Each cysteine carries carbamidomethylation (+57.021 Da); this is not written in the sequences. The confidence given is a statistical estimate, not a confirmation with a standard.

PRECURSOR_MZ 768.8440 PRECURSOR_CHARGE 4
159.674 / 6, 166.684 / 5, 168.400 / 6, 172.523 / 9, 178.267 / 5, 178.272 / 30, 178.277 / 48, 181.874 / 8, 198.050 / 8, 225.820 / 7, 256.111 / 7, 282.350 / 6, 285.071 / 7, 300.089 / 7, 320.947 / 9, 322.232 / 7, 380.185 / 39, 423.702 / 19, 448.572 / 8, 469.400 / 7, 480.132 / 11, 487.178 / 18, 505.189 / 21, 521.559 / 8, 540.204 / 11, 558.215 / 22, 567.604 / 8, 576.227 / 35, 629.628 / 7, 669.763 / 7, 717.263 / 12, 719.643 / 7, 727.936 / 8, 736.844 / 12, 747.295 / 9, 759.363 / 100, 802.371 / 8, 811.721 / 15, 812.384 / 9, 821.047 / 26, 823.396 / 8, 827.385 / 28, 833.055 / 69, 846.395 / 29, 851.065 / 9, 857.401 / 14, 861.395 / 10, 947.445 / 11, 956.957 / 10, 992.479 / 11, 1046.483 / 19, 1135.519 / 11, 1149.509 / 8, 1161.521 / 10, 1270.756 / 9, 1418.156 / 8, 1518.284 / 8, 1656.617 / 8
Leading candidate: DSGSSAAPGNGTSAM[Oxidation]ATR[Deamidated]SITTSTSPEQTER
Estimated confidence: less likely, 30%
Next best: DSGSSAAPGN[Deamidated]GTSAM[Oxidation]ATRSITTSTSPEQTER - less likely, 10%
These differ only in where the modification sits.
Observed mass: 3071.347 Da
Marked peaks, assuming the first: y6++ at 380.185, y7++ at 423.702, b6-H2O+ at 487.178, b6+ at 505.189, b7-H2O+ at 558.215, b7+ at 576.227, y6+ at 759.363, y24+++ at 833.055, y7+ at 846.395, y8+ at 947.445, y17++ at 956.957, y10+ at 1135.519

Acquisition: The sample originates from Saccharomyces cerevisiae. The sample: run type: fraction series; material: purified MCM2-7 double hexamer-Sld3/Sld7 protein complex; treatment: BS3 crosslinking; dose: 5 mM BS3; extract: tryptic peptides, size exclusion enriched crosslinked peptides; fraction: SEC fraction 8. Digestion protease: trypsin. These spectra were measured on Orbitrap Fusion Lumos.